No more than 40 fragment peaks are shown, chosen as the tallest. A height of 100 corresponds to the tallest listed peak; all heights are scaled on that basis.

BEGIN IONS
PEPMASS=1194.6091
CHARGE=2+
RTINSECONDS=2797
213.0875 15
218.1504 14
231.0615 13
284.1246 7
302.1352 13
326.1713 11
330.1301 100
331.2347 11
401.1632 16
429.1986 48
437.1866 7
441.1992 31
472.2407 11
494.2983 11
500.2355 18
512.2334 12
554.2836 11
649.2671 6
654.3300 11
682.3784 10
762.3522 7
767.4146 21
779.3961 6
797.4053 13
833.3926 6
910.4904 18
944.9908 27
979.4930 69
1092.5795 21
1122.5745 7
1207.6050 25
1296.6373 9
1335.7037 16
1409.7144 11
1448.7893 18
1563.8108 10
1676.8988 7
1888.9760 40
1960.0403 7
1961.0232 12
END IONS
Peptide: DDVVAPDLDLKDIPDLC[+57.0215]YLAK [0.99]
Error: +4.4 ppm
What each peak is:
internal PD 213.0875
y2 218.1504
b2 231.0615
internal APD 284.1246
a3 302.1352
internal PDL 326.1713
b3 330.1301
y3 331.2347
b4 429.1986
internal LC[+57.0215]Y 437.1866
internal PDLD 441.1992
a5 472.2407
y4 494.2983
b5 500.2355
internal PDLDL 554.2836
internal PDLC[+57.0215]Y 649.2671
y5 654.3300
internal PDLDLK 682.3784
internal PDLC[+57.0215]YL 762.3522
y6 767.4146
y16^2+ 944.9908
y8 979.4930
y9 1092.5795
y10 1207.6050
b12 1296.6373
y11 1335.7037
b13 1409.7144
y12 1448.7893
y13 1563.8108
y14 1676.8988
y16 1888.9760

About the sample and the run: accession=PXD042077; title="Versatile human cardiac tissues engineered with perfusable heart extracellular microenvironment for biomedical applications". Derived from Sus scrofa domesticus. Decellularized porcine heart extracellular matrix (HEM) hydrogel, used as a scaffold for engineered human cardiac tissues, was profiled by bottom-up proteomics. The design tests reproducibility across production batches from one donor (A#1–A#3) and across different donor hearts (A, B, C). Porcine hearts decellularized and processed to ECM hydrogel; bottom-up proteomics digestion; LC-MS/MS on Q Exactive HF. The sample: material: decellularized heart extracellular matrix hydrogel. The protein sample was treated with trypsin for digestion. Spectra from Q Exactive HF, fragmentation method HCD.